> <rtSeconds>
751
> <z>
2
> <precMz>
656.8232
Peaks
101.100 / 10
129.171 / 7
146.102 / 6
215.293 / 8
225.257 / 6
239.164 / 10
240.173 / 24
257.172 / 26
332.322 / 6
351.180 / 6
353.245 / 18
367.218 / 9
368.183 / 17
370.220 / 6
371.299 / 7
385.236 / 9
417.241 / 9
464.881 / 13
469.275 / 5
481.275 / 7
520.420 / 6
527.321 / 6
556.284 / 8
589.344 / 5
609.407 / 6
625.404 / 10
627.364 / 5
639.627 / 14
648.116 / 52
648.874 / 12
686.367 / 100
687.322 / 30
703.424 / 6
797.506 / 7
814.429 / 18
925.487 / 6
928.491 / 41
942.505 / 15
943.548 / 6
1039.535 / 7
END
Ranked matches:
1. QQQPQFSHGQK 60%
Observed mass: 1311.632 Da
Ion assignments:
ion	m/z
y_5	556.284

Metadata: Conditions of this sample: run type: standard. The experiment used HCD for fragmentation. No biological sample was used; the peptides were synthesised.